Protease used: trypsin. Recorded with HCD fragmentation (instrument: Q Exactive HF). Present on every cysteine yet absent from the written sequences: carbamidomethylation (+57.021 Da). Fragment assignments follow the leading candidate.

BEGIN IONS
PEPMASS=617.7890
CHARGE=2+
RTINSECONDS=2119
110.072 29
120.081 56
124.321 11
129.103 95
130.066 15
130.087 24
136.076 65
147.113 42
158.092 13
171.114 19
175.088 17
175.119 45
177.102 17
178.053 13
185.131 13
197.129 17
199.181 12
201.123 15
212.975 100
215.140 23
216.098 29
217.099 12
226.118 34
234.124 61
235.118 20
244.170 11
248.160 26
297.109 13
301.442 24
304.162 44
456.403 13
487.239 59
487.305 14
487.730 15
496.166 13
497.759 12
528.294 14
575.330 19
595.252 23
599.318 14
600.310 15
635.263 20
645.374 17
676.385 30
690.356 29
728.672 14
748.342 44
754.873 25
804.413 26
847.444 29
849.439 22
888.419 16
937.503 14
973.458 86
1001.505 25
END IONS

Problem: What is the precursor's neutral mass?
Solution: Result 1233.563 Da; calc: (m/z − 1.00728) × 2.

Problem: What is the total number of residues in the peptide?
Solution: 10 residues in total.

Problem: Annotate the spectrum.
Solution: 120.08 Imm-F, 158.09 y1-17, 175.12 y1, 234.12 a2, 304.16 y2, 600.31 b5, 635.26 y5, 748.34 y6, 973.46 y8

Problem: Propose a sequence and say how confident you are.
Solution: NFPQLSEDER, probability 0.99

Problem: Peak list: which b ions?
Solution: b5.